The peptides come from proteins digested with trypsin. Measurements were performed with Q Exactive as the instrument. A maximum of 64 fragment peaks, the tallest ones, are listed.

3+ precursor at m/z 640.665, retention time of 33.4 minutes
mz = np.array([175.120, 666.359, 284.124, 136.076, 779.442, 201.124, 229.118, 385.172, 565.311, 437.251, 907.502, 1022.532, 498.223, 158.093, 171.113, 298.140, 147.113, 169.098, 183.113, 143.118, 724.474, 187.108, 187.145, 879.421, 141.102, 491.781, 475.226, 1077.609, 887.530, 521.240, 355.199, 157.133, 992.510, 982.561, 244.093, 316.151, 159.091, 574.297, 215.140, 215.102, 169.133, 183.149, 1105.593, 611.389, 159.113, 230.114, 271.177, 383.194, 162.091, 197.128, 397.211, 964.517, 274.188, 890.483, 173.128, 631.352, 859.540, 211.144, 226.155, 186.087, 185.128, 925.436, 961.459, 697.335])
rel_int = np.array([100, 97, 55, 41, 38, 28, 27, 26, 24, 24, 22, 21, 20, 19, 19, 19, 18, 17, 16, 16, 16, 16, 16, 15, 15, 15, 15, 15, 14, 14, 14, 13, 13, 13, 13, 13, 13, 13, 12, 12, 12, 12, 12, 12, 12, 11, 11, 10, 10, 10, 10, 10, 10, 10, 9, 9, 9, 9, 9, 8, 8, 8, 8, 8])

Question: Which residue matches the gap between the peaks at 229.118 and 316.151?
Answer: The gap equals 87.033 and corresponds to serine (S), which has a residue mass of 87.032.

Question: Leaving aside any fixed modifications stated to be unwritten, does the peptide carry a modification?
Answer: Nope.

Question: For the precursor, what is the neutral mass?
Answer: The value is 1918.973 Da, the product of (m/z − 1.00728) and 3.

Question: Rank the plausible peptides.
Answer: IDSVTPADVDQITQYVR
Estimated confidence: high
Could also be: none found

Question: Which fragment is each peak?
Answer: 175.120 (y1), 666.359 (y5), 284.124 (internal PAD), 136.076 (immonium Y), 779.442 (y6), 201.124 (a2), 229.118 (b2), 385.172 (internal TPAD), 565.311 (y4), 437.251 (y3), 907.502 (y7), 1022.532 (y8), 498.223 (internal PADVD), 158.093 (y1-NH3), 298.140 (b3-H2O), 169.098 (internal PA), 187.108 (internal SV), 187.145 (internal IT-CO), 141.102 (internal PA-CO), 244.093 (internal DQ), 316.151 (b3), 215.140 (internal IT), 215.102 (internal DV), 159.113 (internal SV-CO), 230.114 (internal TQ), 383.194 (internal PADV), 197.128 (internal IT-H2O), 397.211 (b4-H2O), 274.188 (y2), 890.483 (y7-NH3)